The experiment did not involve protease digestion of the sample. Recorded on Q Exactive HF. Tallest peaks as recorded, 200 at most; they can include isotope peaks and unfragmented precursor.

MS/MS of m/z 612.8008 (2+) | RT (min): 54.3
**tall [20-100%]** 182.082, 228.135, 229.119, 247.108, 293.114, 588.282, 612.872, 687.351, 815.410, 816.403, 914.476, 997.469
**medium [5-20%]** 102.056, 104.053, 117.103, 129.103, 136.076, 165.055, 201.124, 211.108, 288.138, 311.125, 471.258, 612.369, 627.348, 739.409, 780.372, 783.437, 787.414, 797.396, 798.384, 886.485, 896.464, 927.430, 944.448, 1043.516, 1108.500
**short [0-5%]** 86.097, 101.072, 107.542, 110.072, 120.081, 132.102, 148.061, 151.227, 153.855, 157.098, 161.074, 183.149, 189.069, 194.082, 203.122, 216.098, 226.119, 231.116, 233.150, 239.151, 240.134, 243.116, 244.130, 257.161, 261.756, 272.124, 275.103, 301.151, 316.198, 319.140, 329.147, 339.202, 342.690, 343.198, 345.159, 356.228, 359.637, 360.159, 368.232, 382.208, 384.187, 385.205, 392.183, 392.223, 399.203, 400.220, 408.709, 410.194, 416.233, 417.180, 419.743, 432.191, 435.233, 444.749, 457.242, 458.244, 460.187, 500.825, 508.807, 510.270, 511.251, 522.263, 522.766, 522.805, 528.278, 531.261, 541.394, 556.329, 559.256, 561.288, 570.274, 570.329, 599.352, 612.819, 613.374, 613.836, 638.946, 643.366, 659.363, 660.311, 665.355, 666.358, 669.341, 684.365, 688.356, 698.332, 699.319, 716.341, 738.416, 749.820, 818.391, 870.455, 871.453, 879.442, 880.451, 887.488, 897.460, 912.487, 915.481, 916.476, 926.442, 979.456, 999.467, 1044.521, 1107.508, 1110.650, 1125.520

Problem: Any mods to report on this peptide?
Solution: No.

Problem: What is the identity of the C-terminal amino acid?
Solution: Y, that is, tyrosine.

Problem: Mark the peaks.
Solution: y1 +Y at 182.082; y2 +E at 311.125; y3 +V at 410.194; y9 at 997.469; y10 +Q at 1125.520; b2 +VQ at 228.135; b3 +K at 356.228; b4 +D at 471.258; b5 +G at 528.278; b6 +V at 627.348; b7 +G at 684.365; b7^2+ at 342.690; b8 +M at 815.410; b9 +V at 914.476; b10 +E at 1043.516; b10^2+ at 522.263; y2-H2O at 293.114; y3-H2O at 392.183; y9-H2O at 979.456; y10-H2O at 1107.508; y10-NH3 at 1108.500; b2-NH3 at 211.108; b3-NH3 at 339.202; b5-H2O at 510.270; b5-NH3 at 511.251; b8-H2O at 797.396; b8-NH3 at 798.384; b8-H2O^2+ at 399.203; b9-H2O at 896.464; a6 at 599.352; a8 at 787.414; a9 at 886.485; int(GV-CO) at 129.103; int(GV) at 157.098; int(GM-CO) at 161.074; int(GM) at 189.069; int(VE-CO) at 201.124; int(MV-CO) at 203.122; int(VE) at 229.119; int(MV) at 231.116; int(KD) at 244.130; int(QK) at 257.161; int(DGV) at 272.124; int(VGM) at 288.138; int(KDG) at 301.151; int(DGVG) at 329.147; int(GVGM) at 345.159; int(MVE) at 360.159; int(KDGV) at 400.220; int(GMVE) at 417.180; Q immonium at 101.072; E immonium at 102.056; M immonium at 104.053; Y immonium at 136.076; a9 iso1 at 887.488; b9-H2O iso1 at 897.460; b9 iso1 at 915.481; b10 iso1 at 1044.521

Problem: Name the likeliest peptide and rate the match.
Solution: VQKDGVGMVEY - very strong, 99%

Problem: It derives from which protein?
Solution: Serine/arginine-rich splicing factor 9 (SRSF9, Q13242), residues 142 to 152.

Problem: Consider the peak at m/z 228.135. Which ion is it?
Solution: m/z 228.135 is due to b2, that is, the first 2 residues (VQ), charge 1+.